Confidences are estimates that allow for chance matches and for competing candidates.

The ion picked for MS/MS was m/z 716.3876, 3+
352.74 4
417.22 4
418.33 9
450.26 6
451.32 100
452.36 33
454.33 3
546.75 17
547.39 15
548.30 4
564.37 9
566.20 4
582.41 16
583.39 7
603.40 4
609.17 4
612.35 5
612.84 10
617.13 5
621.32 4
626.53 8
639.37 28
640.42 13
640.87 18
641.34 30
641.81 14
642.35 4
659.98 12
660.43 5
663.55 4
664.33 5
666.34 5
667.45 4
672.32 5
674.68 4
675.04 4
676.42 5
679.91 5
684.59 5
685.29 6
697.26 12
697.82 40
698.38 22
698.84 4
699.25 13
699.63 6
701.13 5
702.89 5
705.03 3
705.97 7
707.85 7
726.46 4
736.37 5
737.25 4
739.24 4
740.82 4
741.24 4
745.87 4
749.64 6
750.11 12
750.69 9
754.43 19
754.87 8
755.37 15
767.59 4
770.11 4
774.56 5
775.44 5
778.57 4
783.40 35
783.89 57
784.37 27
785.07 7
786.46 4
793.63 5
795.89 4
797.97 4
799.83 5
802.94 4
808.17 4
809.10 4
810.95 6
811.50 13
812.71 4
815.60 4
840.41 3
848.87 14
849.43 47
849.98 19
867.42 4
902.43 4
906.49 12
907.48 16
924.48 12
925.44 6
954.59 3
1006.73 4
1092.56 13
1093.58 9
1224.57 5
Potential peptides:
1) (+304.21)-IPDYLWMGLDGMK(+304.21) 99%
Modified residues: a TMTpro tag on the N-terminus and a TMTpro tag on K13
Elemental formula: C87[13C]14H157N17[15N]4O25S2
Error: -2.0 ppm
Share of listed intensity explained: 44%
Backbone bonds with an ion: 9 of 12
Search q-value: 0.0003
Precursor neutral mass: 2146.141 Da
Marked peaks:
418.33 → b1
451.32 → y1
452.36 → y1 13C
546.75 → b6(2+)
564.37 → y2-H2O
582.41 → y2
583.39 → y2 13C
639.37 → y3
640.42 → y3 13C
640.87 → b8(2+)
697.82 → b9(2+)
736.37 → y4-H2O
754.43 → y4
783.89 → b11(2+)
848.87 → b12(2+)
867.42 → y5
906.49 → b5
907.48 → y6-NH3
924.48 → y6
925.44 → y6 13C
1092.56 → b6
1093.58 → b6 13C

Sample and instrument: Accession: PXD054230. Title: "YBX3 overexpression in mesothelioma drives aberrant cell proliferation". This sample is of Homo sapiens origin. Conditions of this sample: material: cultured cells; mixed conditions: mesothelioma patient-derived cell lines 7T, 8T, 13T and healthy primary control cells. Digestion enzyme: trypsin. Spectra from Orbitrap Fusion Lumos, fragmentation method CID. MS2 resolution: low (0.5 m/z tolerance).